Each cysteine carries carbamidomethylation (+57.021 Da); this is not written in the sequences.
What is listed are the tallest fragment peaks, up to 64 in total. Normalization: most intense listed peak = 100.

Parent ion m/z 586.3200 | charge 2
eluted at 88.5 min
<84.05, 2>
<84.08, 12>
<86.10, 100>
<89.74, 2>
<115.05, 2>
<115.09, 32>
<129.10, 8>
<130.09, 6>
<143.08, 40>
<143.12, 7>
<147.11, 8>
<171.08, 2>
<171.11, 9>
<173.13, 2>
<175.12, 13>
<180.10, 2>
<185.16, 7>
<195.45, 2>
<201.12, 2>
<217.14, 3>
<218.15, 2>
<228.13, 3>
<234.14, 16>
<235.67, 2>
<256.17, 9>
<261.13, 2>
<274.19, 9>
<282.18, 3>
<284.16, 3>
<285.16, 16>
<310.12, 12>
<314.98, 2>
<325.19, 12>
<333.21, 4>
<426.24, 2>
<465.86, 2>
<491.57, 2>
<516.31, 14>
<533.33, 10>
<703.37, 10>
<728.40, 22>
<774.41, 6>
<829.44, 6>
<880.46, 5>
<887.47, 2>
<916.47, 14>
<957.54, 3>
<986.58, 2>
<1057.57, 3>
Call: [Carbamyl]-VLSTPDLEVR
Match probability: 0.99
Modifications: carbamylation on the N-terminus; Molecular formula: C50H86N14O18; Matched intensity: 61%
Ions assigned: imm. E-H2O at 84.05, imm. L/I at 86.10, a1 at 115.09, b1 at 143.08, int. LS-CO at 173.13, y1 at 175.12, int. LS at 201.12, b2 at 256.17, y2 at 274.19, b3-H2O at 325.19, b4-H2O at 426.24, y4 at 516.31, y6 at 728.40, y7 at 829.44, y8 at 916.47

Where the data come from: Sampled organism(s): Homo sapiens. Sample conditions: material: cultured cells; fraction: HILIC fraction 9. Digestion protease: trypsin. Which fragmentation method? HCD.